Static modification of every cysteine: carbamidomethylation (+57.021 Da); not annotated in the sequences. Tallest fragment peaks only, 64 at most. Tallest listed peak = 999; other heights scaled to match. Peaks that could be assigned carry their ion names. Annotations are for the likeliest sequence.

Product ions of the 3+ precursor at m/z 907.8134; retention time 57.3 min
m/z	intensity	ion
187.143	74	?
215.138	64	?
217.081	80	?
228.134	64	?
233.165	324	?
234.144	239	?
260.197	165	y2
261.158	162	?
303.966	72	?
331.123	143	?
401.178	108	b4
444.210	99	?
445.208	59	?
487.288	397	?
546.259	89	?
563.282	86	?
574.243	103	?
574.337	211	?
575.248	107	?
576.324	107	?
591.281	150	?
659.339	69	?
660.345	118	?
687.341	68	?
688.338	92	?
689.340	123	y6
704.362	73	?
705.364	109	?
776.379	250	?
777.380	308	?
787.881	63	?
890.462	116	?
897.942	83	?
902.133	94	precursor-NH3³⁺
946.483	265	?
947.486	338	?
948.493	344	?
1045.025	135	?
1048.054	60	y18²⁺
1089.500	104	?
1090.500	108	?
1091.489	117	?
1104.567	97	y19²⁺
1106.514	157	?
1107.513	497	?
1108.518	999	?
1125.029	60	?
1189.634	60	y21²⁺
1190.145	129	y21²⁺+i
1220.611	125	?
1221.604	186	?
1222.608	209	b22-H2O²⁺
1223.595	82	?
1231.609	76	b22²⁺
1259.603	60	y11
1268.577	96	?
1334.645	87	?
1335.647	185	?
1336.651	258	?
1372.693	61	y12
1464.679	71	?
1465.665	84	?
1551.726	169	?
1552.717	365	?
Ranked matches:
1. NTQGILKDTQLHLDDALRGQEDLK, 90%
PTMs: none; Chemical formula: C115H193N35O41; Theoretical neutral mass: 2720.4093 Da; Mass error: +3.3 ppm; Explained intensity: 12%; Backbone bonds with an ion: 8 of 23; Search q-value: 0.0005; Precursor neutral mass: 2720.418 Da; Order taken from the database: N1-Q3, K7-H12, D14-R18, G19-D22, L23-K24

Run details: The sample was taken from Mus musculus. Proteolysis: trypsin. How were the spectra acquired? On Q Exactive HF, using HCD.